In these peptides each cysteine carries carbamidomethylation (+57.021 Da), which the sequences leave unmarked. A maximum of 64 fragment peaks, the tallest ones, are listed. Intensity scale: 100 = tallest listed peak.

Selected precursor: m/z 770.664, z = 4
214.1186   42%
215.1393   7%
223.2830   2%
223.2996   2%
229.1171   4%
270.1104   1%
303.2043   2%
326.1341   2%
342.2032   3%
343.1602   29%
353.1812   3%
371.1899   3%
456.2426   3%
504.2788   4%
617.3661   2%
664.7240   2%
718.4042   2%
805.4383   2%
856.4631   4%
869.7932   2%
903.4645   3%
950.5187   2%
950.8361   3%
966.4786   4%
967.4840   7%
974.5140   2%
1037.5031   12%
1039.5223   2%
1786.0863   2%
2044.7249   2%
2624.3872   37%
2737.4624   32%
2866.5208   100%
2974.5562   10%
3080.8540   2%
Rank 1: NVELGTCVTDAIRRHPSAIALSTITLDR (probable, 90%)
Mods: only the fixed ones
Protein: Luciferase-like monooxygenase family protein (NVIE_015060, A0A060HKE5)
Residues: 70-97
Taxon: Nitrososphaera viennensis
Precursor neutral mass: 3078.627 Da
Stretches of unproven order: N1-V2, T6-L21, T25-R28
Identified fragments: 214.1186 (b2); 215.1393 (int TI); 229.1171 (int VE); 326.1341 (b3-NH3); 342.2032 (int VEL); 343.1602 (b3); 456.2426 (b4); 504.2788 (y4); 617.3661 (y5); 718.4042 (y6); 805.4383 (y7); 856.4631 (y23 3+); 2624.3872 (y24); 2737.4624 (y25); 2866.5208 (y26)

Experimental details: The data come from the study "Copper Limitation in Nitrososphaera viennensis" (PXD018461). Taxon: Nitrososphaera viennensis EN76. Proteins were proteolysed with trypsin. Mass spectrometer used: Q Exactive Plus. Where isotope peaks gave a fragment's charge, it was converted to its singly charged m/z.